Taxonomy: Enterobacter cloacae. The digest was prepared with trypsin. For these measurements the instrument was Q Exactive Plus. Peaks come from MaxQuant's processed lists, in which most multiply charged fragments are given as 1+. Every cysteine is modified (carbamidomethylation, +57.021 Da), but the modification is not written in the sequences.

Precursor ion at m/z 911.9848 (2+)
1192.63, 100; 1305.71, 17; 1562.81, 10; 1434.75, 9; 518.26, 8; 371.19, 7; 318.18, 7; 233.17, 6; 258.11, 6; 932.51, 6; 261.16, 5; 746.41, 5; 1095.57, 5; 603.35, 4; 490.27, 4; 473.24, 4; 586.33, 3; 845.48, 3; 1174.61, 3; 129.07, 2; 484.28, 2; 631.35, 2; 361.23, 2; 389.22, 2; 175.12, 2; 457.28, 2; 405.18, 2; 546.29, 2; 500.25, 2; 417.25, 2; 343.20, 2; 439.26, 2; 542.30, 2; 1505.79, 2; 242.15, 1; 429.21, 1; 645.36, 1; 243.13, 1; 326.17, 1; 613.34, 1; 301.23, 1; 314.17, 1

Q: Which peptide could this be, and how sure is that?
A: FLGAELPYSVTVEIER, 0.99

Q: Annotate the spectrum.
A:
* 129.07 = internal GA
* 175.12 = y1+
* 233.17 = a2+
* 242.15 = internal LGA
* 243.13 = internal EL
* 258.11 = internal GAE
* 261.16 = b2+
* 314.17 = internal AEL
* 318.18 = b3+
* 361.23 = a4+
* 371.19 = internal LGAE
* 389.22 = b4+
* 417.25 = y3+
* 490.27 = a5+
* 500.25 = b5-H2O+
* 518.26 = b5+
* 546.29 = y4+
* 603.35 = a6+
* 613.34 = b6-H2O+
* 631.35 = b6+
* 645.36 = y5+
* 746.41 = y6+
* 845.48 = y7+
* 932.51 = y8+
* 1095.57 = y9+
* 1174.61 = y10-H2O+
* 1192.63 = y10+
* 1305.71 = y11+
* 1434.75 = y12+
* 1505.79 = y13+
* 1562.81 = y14+